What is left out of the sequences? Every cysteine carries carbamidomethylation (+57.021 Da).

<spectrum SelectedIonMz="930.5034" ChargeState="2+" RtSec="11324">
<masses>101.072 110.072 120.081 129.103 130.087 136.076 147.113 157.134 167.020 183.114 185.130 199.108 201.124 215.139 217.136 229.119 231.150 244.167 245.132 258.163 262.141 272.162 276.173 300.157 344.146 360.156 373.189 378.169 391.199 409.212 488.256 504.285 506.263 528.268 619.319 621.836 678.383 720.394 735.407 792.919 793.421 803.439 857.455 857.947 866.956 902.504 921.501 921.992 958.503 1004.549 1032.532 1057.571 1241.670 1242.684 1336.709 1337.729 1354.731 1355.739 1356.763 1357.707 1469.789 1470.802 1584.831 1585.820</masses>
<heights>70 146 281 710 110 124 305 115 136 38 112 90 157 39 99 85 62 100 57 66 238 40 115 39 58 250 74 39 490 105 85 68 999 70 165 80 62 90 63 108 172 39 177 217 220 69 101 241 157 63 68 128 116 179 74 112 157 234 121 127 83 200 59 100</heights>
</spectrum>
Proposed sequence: KFN(+0.98)LDALVTHTLPFDK 99%
Modified residues: deamidation on N3; Intensity explained: 76%; Bonds covered: 13 of 15; Protein match: All-trans-retinol dehydrogenase [NAD(+)] ADH4 (ADH4, P08319); Position in protein: 345-360; Taxon: Homo sapiens; Precursor neutral mass: 1858.992 Da; Residues whose order the peaks leave open: K1-F2, A6-L7
Assignments: 147.113: y1, 262.141: y2, 409.212: y3, 506.263: y4, 720.394: y6, 857.455: y7, 958.503: y8, 1057.571: y9, 735.407: y13++, 1584.831: y14, 792.919: y14++, 276.173: b2, 391.199: b3, 504.285: b4, 619.319: b5, 803.439: b7, 902.504: b8, 1241.670: b11, 1354.731: b12, 129.103: y1-H2O, 130.087: y1-NH3, 488.256: y4-H2O, 857.947: y15-NH3++, 258.163: b2-H2O, 373.189: b3-H2O, 1337.729: b12-NH3, 921.501: parent-H2O++, 921.992: parent-NH3++, 157.134: internal-AL-CO, 183.114: internal-VT-H2O, 185.130: internal-AL, 201.124: internal-VT, 215.139: internal-TL, 229.119: internal-N(+0.98)L, 300.157: internal-LDA, 344.146: internal-N(+0.98)LD, 360.156: internal-PFD, 110.072: imm(H), 120.081: imm(F), 793.421: y14++ M+1, 1355.739: b12 M+1

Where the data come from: Organism(s): Homo sapiens. Experimental condition: method: Q Exactive, LC-MS/MS. The peptides come from proteins digested with trypsin. Frag. method: HCD.